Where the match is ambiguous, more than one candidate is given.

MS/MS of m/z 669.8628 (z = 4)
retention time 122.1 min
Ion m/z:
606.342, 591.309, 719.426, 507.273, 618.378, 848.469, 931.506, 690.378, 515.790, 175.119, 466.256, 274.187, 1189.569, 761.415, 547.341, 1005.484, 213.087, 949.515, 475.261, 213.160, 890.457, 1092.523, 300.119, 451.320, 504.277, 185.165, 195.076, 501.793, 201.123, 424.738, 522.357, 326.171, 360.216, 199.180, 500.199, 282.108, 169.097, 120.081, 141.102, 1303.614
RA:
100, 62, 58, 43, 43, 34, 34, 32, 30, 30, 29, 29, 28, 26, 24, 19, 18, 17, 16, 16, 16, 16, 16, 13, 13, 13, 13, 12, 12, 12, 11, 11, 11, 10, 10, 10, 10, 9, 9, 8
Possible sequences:
  (+304.21)-SDVLETVVLINPSDEAVSTEVR (prob. 0.99)
PTMs: a TMTpro tag on the N-terminus | Theoretical neutral mass: 2675.4190 Da | Share of listed intensity explained: 70% | Bonds covered: 16 of 21 | Protein: Microtubule-associated protein 1B (MAP1B, P46821) | Protein positions: 104-125 | Species: Homo sapiens | Measured neutral mass: 2675.422 Da
Ions assigned: y_1 175.119; y_2 274.187; y_4 504.277; y_5 591.309; y_6 690.378; y_7 761.415; y_8 890.457; y_9 1005.484; y_10 1092.523; y_11 1189.569; y_12 1303.614; b_2 507.273; b_3 606.342; b_4 719.426; b_5 848.469; b_6 949.515; b_6-H2O 931.506; VL-CO internal 185.165; TV internal 201.123; VL internal 213.160; PSD-H2O internal 282.108; PSD internal 300.119; PSDEA internal 500.199

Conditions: The biological source of the sample is Homo sapiens. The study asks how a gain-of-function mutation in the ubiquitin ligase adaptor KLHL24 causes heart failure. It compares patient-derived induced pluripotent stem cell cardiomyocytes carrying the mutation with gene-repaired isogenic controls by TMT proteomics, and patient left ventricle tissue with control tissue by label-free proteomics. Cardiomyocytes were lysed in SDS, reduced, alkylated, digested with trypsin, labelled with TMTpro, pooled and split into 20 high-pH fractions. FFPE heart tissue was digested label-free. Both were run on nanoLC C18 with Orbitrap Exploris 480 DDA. The sample was digested using trypsin. These are HCD spectra acquired on Orbitrap Exploris 480.